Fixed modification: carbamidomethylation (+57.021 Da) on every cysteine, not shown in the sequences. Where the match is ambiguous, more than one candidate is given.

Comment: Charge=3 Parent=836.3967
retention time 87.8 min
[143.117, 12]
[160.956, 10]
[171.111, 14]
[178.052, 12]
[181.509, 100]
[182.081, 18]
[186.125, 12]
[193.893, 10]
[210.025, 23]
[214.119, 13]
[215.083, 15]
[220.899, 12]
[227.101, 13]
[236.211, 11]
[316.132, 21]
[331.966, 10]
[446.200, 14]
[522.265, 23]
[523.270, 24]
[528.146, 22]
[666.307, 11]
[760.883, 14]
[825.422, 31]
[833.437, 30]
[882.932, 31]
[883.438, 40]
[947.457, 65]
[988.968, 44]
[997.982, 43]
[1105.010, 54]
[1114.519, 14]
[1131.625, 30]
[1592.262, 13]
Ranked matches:
1. GIELAVRPHSAPEYEDETMTVY (fairly high)
Modifications: none
Elemental formula: C110H167N27O38S
Monoisotopic mass: 2506.1686 Da
Error: -0.1 ppm
Matched intensity: 50%
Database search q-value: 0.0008
Source protein: Zinc phosphodiesterase ELAC protein 2 (ELAC2, Q9BQ52)
Location: 160-181
Precursor neutral mass: 2506.168 Da
Peptide ends: one end was not made by the enzyme
Annotated peaks: 947.457 [b(17)(2+)]; 1105.010 [b(20)-18(2+)]; 988.968 [b(18)-18(2+)]; 997.982 [b(18)(2+)]; 883.438 [b(16)(2+) isotope]; 825.422 [b(15)(2+)]; 882.932 [b(16)(2+)]; 1131.625 [b(11)]; 182.081 [y(1)]; 171.111 [b(2)]; 760.883 [b(14)(2+)]; 227.101 [internal-PE]; 143.117 [a(2)]

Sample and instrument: Derived from Homo sapiens. Experimental condition: strain: HEK293T; material: cells; genotype: overexpression of FLAG-tagged LARS; extract: anti-FLAG affinity purification, in-gel digest of LARS band. Enzymatic digestion was performed using trypsin. MS instrument: Orbitrap Eclipse.